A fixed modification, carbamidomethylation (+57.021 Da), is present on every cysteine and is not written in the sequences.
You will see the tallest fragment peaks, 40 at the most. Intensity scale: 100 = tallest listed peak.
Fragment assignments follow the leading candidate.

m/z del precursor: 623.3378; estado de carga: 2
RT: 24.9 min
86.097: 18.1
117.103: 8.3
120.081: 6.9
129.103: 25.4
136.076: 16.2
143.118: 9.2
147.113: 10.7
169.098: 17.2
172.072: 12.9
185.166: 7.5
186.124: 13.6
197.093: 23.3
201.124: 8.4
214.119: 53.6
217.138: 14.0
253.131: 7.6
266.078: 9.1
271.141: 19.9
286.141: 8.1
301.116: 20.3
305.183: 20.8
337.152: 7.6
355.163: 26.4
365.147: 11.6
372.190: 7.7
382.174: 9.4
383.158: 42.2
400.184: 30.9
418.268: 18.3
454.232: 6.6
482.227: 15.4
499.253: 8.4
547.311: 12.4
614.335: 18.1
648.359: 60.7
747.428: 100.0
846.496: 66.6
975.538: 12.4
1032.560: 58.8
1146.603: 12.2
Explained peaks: 86.097 = immonium L/I | 129.103 = y1-H2O | 147.113 = y1 | 172.072 = NG internal | 186.124 = a2 | 197.093 = b2-NH3 | 201.124 = VT internal | 214.119 = b2 | 253.131 = b3-H2O | 271.141 = b3 | 286.141 = GEV internal | 301.116 = NGE internal | 305.183 = y3 | 372.190 = a4 | 382.174 = b4-H2O | 383.158 = b4-NH3 | 400.184 = b4 | 418.268 = y4 | 482.227 = b5-NH3 | 499.253 = b5 | 547.311 = y5 | 614.335 = p-H2O++ | 648.359 = y6 | 747.428 = y7 | 846.496 = y8 | 975.538 = y9 | 1032.560 = y10 | 1146.603 = y11
Candidate peptides:
  VNGEVVTELGTK - 0.99
Molecular formula: C53H92N14O20; Calculated mass: 1244.6612 Da; Intensity explained: 84%; Backbone bonds with an ion: 10 of 11; Neutral mass: 1244.661 Da

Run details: Recorded for this sample: organism: mouse cecal microbiota; treatment: 100% U-13C glucose labelling; medium: deoxygenated M9 medium with 0.3 g/L sodium thioglycolate; setting: anaerobic incubation. Peptides were generated by digestion with trypsin. For these measurements the instrument was Orbitrap Fusion Lumos and fragmentation was done by HCD.